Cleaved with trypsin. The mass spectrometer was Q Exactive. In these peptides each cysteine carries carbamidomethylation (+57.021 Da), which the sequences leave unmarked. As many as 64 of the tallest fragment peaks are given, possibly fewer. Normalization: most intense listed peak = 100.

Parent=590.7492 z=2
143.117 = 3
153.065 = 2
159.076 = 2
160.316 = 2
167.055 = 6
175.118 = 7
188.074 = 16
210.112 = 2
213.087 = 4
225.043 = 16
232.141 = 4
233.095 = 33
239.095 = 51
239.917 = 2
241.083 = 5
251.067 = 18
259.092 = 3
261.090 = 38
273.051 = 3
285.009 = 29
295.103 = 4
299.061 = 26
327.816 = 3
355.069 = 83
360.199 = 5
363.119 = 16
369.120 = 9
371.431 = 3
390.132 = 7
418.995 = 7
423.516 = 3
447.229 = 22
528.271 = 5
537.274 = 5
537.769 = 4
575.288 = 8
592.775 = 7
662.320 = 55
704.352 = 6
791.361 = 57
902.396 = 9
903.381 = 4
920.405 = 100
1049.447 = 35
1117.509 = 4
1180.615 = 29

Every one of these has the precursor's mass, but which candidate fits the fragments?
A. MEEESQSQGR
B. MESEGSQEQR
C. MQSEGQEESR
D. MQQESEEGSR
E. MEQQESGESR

MEEESQSQGR, listed as A. Compare the matched b and y ions: 11 for A, 4 for B, 2 for C, 2 for D and 4 for E.

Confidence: 99%
Fragment ions: y1 at 175.12; y2 at 232.14; y3 at 360.20; y4 at 447.23; y5 at 575.29; y6 at 662.32; y7 at 791.36; y8 at 920.41; y9 at 1049.45; b2 at 261.09; b3 at 390.13; y8-H2O at 902.40; y8-NH3 at 903.38; a2 at 233.10; EE-H2O internal at 241.08; EE internal at 259.09